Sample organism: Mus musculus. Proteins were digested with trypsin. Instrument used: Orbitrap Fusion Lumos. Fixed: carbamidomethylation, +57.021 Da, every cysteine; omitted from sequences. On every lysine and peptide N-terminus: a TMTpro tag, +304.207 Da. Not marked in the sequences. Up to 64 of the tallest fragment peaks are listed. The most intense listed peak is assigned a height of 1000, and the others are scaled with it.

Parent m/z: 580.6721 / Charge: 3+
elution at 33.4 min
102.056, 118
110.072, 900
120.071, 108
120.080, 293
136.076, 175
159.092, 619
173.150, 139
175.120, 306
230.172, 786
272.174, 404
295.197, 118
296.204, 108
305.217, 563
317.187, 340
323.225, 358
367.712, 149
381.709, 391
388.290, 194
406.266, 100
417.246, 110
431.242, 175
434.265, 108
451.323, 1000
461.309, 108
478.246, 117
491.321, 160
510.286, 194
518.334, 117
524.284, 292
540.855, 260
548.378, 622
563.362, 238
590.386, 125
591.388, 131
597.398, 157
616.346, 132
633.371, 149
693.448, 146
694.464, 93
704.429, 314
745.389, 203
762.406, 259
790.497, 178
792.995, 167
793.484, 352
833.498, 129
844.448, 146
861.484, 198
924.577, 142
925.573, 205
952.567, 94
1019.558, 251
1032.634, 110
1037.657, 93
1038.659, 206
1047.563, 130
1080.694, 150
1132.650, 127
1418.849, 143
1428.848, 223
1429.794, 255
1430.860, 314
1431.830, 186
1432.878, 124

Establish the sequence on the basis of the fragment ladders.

The precursor has m/z 580.6721 and charge 3+, which gives a neutral mass of 1738.994 Da.

With a proton (1.007) as the starting point, the b ladder from the N-terminus reads:
b1 461.309: +460.302 = R with the terminal +304.21
b2 518.334: +57.025 = G
b3 633.371: +115.037 = D
b4 762.406: +129.035 = E
b5 861.484: +99.078 = V
b6 1047.563: +186.079 = W
The gap from the last b ion to the whole peptide (MH+, less water) is 674.43, which corresponds to unidentified residues

Reading, N- to C-terminus: RGDEVW<gap 674.43> (unresolved stretches are given as masses).

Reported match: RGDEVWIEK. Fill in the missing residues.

674.43: IEK(tmtpro), 674.429 by calculation
Whole peptide: calculated 1738.986 Da, measured 1738.994.

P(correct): 99%
Interpreted peaks: 102.056 is E immonium, 159.092 is W immonium, 305.217 is intact tag, 317.187 is b3^2, 381.709 is b4^2, 431.242 is b5^2, 451.323 is y1, 461.309 is b1, 518.334 is b2, 524.284 is b6^2, 616.346 is b3-NH3, 633.371 is b3, 693.448 is y3, 745.389 is b4-NH3, 762.406 is b4, 844.448 is b5-NH3, 861.484 is b5, 1019.558 is a6, 1047.563 is b6